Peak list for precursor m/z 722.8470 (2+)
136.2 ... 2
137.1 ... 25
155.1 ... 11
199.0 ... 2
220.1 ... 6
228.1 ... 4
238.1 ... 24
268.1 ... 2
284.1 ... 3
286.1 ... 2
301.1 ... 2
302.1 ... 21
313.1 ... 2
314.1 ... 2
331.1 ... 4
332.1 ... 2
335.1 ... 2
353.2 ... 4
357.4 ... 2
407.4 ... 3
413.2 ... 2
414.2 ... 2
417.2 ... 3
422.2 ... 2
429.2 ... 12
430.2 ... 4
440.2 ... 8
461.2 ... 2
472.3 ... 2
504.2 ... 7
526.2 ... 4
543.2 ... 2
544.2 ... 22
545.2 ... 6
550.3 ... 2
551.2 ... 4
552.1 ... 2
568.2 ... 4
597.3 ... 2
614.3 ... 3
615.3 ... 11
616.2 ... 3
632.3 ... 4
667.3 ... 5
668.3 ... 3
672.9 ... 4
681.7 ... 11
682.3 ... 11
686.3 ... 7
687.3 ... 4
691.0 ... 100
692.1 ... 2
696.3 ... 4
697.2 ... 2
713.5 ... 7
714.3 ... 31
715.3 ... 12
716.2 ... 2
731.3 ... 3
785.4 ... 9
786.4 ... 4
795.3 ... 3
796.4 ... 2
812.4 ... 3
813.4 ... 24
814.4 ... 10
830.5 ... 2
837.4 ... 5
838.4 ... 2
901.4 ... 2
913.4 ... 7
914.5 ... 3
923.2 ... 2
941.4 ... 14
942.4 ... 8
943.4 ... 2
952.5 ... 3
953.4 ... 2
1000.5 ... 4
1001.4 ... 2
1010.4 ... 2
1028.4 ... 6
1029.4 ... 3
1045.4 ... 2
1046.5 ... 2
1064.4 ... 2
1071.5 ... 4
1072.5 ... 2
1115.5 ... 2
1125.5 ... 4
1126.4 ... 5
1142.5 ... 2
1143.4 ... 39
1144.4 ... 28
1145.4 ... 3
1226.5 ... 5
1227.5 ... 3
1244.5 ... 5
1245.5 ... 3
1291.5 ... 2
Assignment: R(+10)FDDAVVQSDM(ox)K(+8) (0.99)
Mods: a heavy SILAC label on R1, oxidation on M11 and a heavy SILAC label on K12
Chemical formula: C47[13C]12H95N11[15N]6O22S
Theoretical neutral mass: 1443.6783 Da
Bonds covered: 10 of 11
Neutral mass: 1443.679 Da
Annotation:
1143.4: b10
1144.4: b10 iso1
137.1: y1-H2O
813.4: b7
544.2: b4
302.1: y2
941.4: b8
429.2: b3
155.1: y1
615.3: b5
814.4: b7 iso1
785.4: a7
942.4: b8 iso1
686.3: a6
504.2: y4
545.2: b4 iso1
1028.4: b9
1126.4: b10-NH3
1000.5: a9
1125.5: b10-H2O
526.2: b4-H2O
430.2: b3 iso1
696.3: b6-H2O
632.3: y5
616.2: b5 iso1
812.4: y7-H2O
731.3: y6
284.1: y2-H2O
614.3: y5-H2O
417.2: y3
795.3: b7-H2O
1029.4: b9 iso1
901.4: y8
314.1: b2
286.1: a2
597.3: b5-H2O
1010.4: b9-H2O

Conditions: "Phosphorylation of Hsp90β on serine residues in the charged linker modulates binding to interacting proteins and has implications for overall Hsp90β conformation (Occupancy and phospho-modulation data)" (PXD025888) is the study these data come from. The sample was prepared from Homo sapiens. The spectra were recorded on Orbitrap Fusion. Expect fragment mass errors of up to 0.5 m/z.